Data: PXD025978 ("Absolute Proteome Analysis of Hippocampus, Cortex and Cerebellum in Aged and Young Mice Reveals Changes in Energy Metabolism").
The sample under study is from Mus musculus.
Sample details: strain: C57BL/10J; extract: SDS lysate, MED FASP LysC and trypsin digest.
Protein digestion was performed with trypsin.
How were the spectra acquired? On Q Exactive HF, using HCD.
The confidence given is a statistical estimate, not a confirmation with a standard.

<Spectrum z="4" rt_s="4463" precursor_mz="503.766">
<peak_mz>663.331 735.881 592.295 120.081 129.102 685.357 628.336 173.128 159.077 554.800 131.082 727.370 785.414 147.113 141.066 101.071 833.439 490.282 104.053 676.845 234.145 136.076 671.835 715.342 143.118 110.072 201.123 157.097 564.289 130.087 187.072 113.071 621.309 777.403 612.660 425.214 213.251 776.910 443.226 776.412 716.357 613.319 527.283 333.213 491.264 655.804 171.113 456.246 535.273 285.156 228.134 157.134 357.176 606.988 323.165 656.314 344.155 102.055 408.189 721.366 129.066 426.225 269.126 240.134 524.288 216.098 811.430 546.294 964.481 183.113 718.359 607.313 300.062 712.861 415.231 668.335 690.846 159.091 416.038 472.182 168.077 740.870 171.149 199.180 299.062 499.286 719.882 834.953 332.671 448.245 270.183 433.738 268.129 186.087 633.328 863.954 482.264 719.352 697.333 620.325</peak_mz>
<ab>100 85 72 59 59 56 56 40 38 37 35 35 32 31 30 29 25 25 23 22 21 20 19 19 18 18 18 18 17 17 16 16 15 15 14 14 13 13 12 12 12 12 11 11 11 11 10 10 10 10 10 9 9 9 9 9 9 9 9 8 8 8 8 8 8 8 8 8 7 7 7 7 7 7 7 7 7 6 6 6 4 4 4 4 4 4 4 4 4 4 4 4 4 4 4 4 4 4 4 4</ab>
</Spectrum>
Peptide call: GTQGVVTNFEIFRMREK (99%)
PTMs: none; Molecular formula: C88H142N26O26S; Calculated mass: 2011.0309 Da; Backbone bonds with an ion: 10 of 16; Source protein: Eukaryotic translation initiation factor 3 subunit B (Eif3b, Q8JZQ9); Position in protein: 525-541; Neutral mass: 2011.035 Da; Stretches of unproven order: G1-T2, Q3-G4, F12-E16
Fragment annotation:
* 147.113 = y1
* 433.738 = y6 2+
* 490.282 = y7 2+
* 554.800 = y8 2+
* 628.336 = y9 2+
* 685.357 = y10 2+
* 735.881 = y11 2+
* 785.414 = y12 2+
* 834.953 = y13 2+
* 159.077 = b2
* 344.155 = b4
* 443.226 = b5
* 129.102 = y1-H2O
* 130.087 = y1-NH3
* 415.231 = y3-NH3
* 546.294 = y8-NH3 2+
* 676.845 = y10-NH3 2+
* 727.370 = y11-NH3 2+
* 776.412 = y12-H2O 2+
* 776.910 = y12-NH3 2+
* 141.066 = b2-H2O
* 269.126 = b3-H2O
* 425.214 = b5-H2O
* 524.288 = b6-H2O
* 131.082 = a2
* 157.097 = int GV
* 173.128 = int VT-CO
* 183.113 = int VT-H2O
* 186.087 = int QG
* 201.123 = int VT
* 216.098 = int TN
* 285.156 = int QGV
* 101.071 = Q immonium
* 102.055 = E immonium
* 104.053 = M immonium
* 120.081 = F immonium